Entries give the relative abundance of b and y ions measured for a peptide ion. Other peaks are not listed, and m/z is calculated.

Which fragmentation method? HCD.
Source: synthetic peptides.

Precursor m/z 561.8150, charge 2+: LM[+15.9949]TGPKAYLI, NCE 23
132.102 [68] = y1
245.186 [46] = y2
261.127 [47] = b2
362.174 [12] = b3
408.249 [2] = y3
419.196 [6] = b4
439.726 [28] = b8++
496.268 [87] = b9++
505.273 [8] = y9++
516.249 [1] = b5
644.344 [6] = b6
704.434 [13] = y6
715.381 [10] = b7
761.456 [18] = y7
862.503 [91] = y8
878.444 [90] = b8
991.528 [100] = b9
1009.539 [7] = y9

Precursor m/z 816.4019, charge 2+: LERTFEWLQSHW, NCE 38
205.097 [54] = y1
243.134 [11] = b2
342.156 [83] = y2
399.235 [10] = b3
429.188 [24] = y3
481.740 [11] = b7++
500.283 [6] = b4
647.351 [8] = b5
776.394 [100] = b6
962.473 [73] = b7
1075.557 [43] = b8
1203.616 [35] = b9
1290.648 [25] = b10

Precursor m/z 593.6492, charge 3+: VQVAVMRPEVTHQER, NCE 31
175.119 [4] = y1
228.134 [23] = b2
327.203 [3] = b3
569.279 [1] = y4
576.299 [2] = y9++
641.820 [7] = y10++
691.354 [13] = y11++
726.872 [54] = y12++
769.395 [1] = y6
776.407 [100] = y13++
840.436 [11] = y14++
995.490 [4] = y8

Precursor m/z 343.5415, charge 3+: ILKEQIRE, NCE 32
304.162 [7] = y2
401.725 [23] = y6++
417.246 [10] = y3
458.267 [3] = y7++
545.304 [43] = y4
674.347 [100] = y5
802.442 [17] = y6

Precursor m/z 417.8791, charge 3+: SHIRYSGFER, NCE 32
175.119 [17] = y1
225.098 [28] = b2
226.119 [1] = y3++
247.645 [5] = b4++
304.162 [4] = y2
329.177 [1] = b5++
338.182 [2] = b3
372.693 [1] = b6++
401.204 [2] = b7++
451.230 [4] = y3
457.728 [14] = y7++
494.283 [1] = b4
508.251 [13] = y4
514.270 [100] = y8++
582.799 [10] = y9++
595.283 [9] = y5
758.347 [13] = y6
801.400 [2] = b7

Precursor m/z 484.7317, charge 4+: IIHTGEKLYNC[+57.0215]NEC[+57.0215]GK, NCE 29
147.113 [26] = y1
204.134 [63] = y2
227.175 [14] = b2
326.177 [6] = b6++
364.165 [100] = y3
364.234 [34] = b3
384.144 [22] = y6++
390.224 [7] = b7++
390.549 [15] = b10+++
443.892 [4] = b11+++
446.766 [13] = b8++
465.282 [12] = b4
493.208 [98] = y4
522.303 [4] = b5
524.921 [3] = b13+++
528.298 [38] = b9++
570.584 [39] = y14+++
585.319 [39] = b10++
597.271 [39] = b15+++
607.250 [83] = y5
608.279 [43] = y15+++
643.287 [4] = y10++
651.346 [25] = b6
707.808 [3] = y11++
722.356 [13] = b12++
736.319 [9] = y12++
767.281 [26] = y6
779.441 [6] = b7
786.843 [37] = y13++
881.324 [7] = y7
892.525 [8] = b8
1044.387 [5] = y8
1055.588 [4] = b9

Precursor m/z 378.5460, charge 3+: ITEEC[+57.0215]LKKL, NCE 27
132.102 [12] = y1
215.139 [6] = b2
260.197 [14] = y2
331.207 [2] = y5++
344.182 [2] = b3
388.292 [8] = y3
395.728 [9] = y6++
460.250 [21] = y7++
501.376 [4] = y4
501.768 [12] = b8++
510.773 [100] = y8++
633.255 [3] = b5
661.407 [13] = y5
790.449 [26] = y6
919.492 [4] = y7

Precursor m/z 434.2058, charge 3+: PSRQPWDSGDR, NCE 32
175.119 [36] = y1
185.092 [2] = b2
217.603 [1] = y4++
235.130 [19] = b4++
283.656 [10] = b5++
341.193 [14] = b3
347.167 [14] = y3
376.696 [7] = b6++
416.683 [6] = y7++
434.199 [100] = y4
469.252 [37] = b4
549.226 [74] = y5
558.763 [9] = y9++
566.305 [2] = b5
602.279 [91] = y10++
735.306 [12] = y6
752.384 [1] = b6
832.358 [10] = y7
867.411 [1] = b7
960.417 [3] = y8

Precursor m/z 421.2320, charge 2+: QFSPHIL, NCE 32
132.102 [38] = y1
240.152 [17] = y4++
245.186 [34] = y2
276.134 [96] = b2
283.668 [17] = y5++
355.685 [17] = b6++
363.166 [6] = b3
382.245 [100] = y3
479.298 [74] = y4
566.330 [28] = y5
597.278 [9] = b5
713.398 [9] = y6

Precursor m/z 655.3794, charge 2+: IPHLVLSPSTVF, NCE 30
166.086 [50] = y1
265.155 [51] = y2
429.266 [30] = b8++
461.287 [20] = b4
523.306 [18] = b10++
550.287 [11] = y5
560.355 [44] = b5
673.440 [38] = b6
760.472 [100] = b7
944.556 [20] = b9
1045.604 [79] = b10
1144.672 [14] = b11

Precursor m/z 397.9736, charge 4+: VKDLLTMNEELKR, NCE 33
175.119 [51] = y1
208.653 [9] = y3++
228.171 [9] = b2
228.644 [2] = b4++
303.214 [22] = y2
335.710 [2] = b6++
337.695 [6] = y5++
343.198 [24] = b3
394.717 [41] = y6++
416.298 [35] = y3
456.282 [25] = b4
460.237 [35] = y7++
510.761 [26] = y8++
545.341 [50] = y4
569.366 [4] = b5
674.383 [47] = y5
788.426 [100] = y6
919.467 [9] = y7
1020.514 [1] = y8